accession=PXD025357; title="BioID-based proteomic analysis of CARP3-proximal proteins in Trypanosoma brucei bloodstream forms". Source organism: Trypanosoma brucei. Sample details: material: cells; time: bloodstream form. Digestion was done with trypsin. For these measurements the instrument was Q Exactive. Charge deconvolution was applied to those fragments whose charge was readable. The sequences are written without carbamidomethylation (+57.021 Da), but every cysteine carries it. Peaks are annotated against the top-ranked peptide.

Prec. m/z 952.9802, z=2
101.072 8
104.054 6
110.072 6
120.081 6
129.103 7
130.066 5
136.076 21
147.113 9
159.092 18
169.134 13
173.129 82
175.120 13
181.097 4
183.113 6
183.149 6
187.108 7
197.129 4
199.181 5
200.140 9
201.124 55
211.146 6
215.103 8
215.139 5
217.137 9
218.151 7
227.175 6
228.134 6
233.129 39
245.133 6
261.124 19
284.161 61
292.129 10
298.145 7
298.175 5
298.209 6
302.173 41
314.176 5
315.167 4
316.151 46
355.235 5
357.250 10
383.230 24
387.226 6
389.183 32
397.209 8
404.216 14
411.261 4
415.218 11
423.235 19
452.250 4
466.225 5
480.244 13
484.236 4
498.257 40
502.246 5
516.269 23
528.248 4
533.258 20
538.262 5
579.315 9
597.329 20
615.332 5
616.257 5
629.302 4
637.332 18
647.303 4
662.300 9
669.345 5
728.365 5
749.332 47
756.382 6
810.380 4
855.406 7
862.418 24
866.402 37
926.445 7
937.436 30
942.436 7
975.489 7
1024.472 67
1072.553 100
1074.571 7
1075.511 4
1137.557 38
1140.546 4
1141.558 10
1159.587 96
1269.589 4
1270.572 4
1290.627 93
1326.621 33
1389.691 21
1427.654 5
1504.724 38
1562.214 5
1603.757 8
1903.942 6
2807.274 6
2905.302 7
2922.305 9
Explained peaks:
147.113: y1
218.151: y2
404.216: y4
533.258: y5
662.300: y6
749.332: y7
862.418: y8
1072.553: y10
1159.587: y11
1290.627: y12
1389.691: y13
1504.724: y14
201.124: b2
302.173: b3
516.269: b5
615.332: b6
129.103: y1-18
200.140: y2-18
183.113: b2-18
284.161: b3-18
383.230: b4-18
498.257: b5-18
597.329: b6-18
728.365: b7-18
173.129: a2
183.149: PI-28 internal
187.108: VD-28 internal
197.129: LT-18 internal
199.181: II-28 internal
211.146: PI internal
215.103: VD internal
215.139: LT internal
227.175: II internal
298.175: SPI internal
316.151: TVD internal
411.261: SPII internal
415.218: TVDV internal
669.345: PIISEE internal
104.054: imm M
Sequence: SLTVDVMSPIISEEGEAK [0.99]
Molecular formula: C81H137N19O31S
Precursor mass error: +0.5 ppm
Backbone bonds with an ion: 14 of 17
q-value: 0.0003
From protein: Cation/H+ exchanger transmembrane domain-containing protein (Tb11.03.0300, Q387G6)
Protein's organism: Trypanosoma brucei
Residues whose order the peaks leave open: S1-L2, P9-I10, G15-E16